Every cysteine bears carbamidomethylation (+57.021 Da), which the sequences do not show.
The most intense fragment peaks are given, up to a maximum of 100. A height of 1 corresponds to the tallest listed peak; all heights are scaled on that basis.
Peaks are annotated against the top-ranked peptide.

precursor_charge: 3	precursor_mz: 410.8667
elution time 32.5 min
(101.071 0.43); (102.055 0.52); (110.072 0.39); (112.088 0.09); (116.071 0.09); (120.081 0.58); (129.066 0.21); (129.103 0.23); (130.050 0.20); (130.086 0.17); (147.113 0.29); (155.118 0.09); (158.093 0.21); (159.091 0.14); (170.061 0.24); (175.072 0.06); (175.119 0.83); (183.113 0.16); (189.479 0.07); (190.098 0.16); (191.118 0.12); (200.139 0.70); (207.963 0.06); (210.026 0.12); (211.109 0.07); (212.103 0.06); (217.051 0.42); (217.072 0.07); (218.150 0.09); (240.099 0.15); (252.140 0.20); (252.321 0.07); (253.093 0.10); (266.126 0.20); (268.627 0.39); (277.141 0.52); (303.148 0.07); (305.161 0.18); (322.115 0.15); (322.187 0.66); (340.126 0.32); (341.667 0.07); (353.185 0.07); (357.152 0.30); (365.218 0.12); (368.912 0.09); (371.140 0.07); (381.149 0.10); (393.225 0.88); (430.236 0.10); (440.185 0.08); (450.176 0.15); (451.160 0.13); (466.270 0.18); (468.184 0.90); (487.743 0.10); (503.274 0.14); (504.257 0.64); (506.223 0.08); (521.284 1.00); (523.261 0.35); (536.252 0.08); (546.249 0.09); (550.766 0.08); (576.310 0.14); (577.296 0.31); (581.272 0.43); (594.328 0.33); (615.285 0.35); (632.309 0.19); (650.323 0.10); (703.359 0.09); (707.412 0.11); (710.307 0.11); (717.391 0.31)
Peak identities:
101.071	imm Q
102.055	imm E
110.072	imm H
112.088	imm R-NH3
120.081	imm F
158.093	y1-NH3
175.072	a2
175.119	y1
253.093	int DH
266.126	int HQ
305.161	y2-NH3
322.115	b3-H2O
322.187	y2
340.126	b3
381.149	int DHQ
393.225	y3
450.176	b4-H2O
451.160	b4-NH3
468.184	b4
503.274	y4-H2O
504.257	y4-NH3
521.284	y4
581.272	b5
632.309	y5-H2O
650.323	y5
710.307	b6
Matches:
* SDHQLEQAFR, probability 99%
Calculated mass: 1229.5789 Da; Explained intensity: 52%; Backbone bonds with an ion: 7 of 9; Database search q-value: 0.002; Cleavage: one end was not made by the enzyme

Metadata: Proteolysis: trypsin. MS instrument: Q Exactive | fragmentation: HCD.